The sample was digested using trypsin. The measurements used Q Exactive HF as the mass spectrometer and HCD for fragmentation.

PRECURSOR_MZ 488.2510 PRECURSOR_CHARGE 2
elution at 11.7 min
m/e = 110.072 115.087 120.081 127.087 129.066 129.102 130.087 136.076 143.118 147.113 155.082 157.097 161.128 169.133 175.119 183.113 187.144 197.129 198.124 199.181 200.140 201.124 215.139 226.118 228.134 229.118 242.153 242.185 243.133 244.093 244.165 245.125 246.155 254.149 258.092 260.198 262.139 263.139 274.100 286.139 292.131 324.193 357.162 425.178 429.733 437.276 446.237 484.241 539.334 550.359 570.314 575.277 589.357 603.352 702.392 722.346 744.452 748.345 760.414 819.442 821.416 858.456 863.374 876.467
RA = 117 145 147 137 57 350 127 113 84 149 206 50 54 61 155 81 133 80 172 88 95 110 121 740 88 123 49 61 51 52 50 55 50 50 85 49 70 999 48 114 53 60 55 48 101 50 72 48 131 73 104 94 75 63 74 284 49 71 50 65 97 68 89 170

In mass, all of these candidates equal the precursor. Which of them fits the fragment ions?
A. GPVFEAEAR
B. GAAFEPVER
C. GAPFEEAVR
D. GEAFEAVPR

Option: A; peptide: GPVFEAEAR.

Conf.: strong
Peak assignments:
mz,ion
722.346,y(6)
155.082,b(2)
175.119,y(1)
120.081,Imm-F
127.087,a(2)
821.416,y(7)
575.277,y(5)
446.237,y(4)
246.155,y(2)
254.149,b(3)